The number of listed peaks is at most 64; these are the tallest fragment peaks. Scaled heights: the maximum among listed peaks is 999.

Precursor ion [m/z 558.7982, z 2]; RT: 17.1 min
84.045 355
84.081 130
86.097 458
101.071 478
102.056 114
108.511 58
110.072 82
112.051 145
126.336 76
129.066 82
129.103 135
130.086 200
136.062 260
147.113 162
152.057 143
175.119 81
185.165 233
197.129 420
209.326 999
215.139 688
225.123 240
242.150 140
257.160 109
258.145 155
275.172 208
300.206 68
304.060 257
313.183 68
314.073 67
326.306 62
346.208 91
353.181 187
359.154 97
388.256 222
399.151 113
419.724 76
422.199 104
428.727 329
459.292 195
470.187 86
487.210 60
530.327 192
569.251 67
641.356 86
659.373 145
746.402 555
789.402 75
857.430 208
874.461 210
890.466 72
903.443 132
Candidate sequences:
  EIQSEAALQK | 99%
Modified residues: none | Theoretical neutral mass: 1115.5823 Da | Explained intensity: 61% | Cleavages seen: 8 of 9 | Protein's organism: Toxoplasma gondii
Annotation: 84.045 = imm(E-H2O), 84.081 = imm(K-NH3), 86.097 = imm(L/I), 101.071 = imm(Q), 102.056 = a1, 129.103 = y1-H2O, 130.086 = y1-NH3, 147.113 = y1, 215.139 = a2, 225.123 = b2-H2O, 242.150 = int. IQ, 257.160 = y2-H2O, 258.145 = y2-NH3, 275.172 = y2, 353.181 = b3-H2O, 359.154 = int. SEAA, 388.256 = y3, 428.727 = y8-H2O++, 459.292 = y4, 530.327 = y5, 569.251 = b5-H2O, 641.356 = y6-H2O, 659.373 = y6, 746.402 = y7, 857.430 = y8-NH3, 874.461 = y8

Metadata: Organism: Toxoplasma gondii. The study characterizes a predicted protein phosphatase 2A complex (PP2A-2) and Daughter Cell Scaffold proteins needed for cytokinetic abscission in Toxoplasma gondii tachyzoites. Co-immunoprecipitation of epitope-tagged PP2A-A2 (myc) and PP2A-C2 (Ty) from conditional knockdown strains, with the parental DiCre strain as control, was analysed by mass spectrometry to find interacting partners, in one biological replicate; the soluble input fraction was also analysed. Digestion was done with trypsin. Acquired on Q Exactive HF.